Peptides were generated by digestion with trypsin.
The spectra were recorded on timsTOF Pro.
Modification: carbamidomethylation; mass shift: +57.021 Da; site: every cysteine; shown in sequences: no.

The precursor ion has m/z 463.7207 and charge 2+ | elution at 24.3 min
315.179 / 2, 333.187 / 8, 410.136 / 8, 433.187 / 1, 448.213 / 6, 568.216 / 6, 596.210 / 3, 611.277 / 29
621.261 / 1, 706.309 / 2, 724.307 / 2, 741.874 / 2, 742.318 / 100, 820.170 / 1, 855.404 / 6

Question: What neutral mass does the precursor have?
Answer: M = (m/z − 1.00728) × 2 = 925.427 Da.

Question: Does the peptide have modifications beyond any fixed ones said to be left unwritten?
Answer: No, there is none to report.

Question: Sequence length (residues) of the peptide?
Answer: Its length is 7 residues.

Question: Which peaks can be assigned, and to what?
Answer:
y2-18	315.179
y2	333.187
int(MYD)	410.136
y3	448.213
int(MYDW)	596.210
y4	611.277
y5-18	724.307
y5	742.318
y6	855.404

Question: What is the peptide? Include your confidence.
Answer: AIMYDWK - firm

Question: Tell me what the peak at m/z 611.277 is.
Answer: The peak at m/z 611.277 is the ion y4, which here means the last 4 residues (YDWK), charge 1+.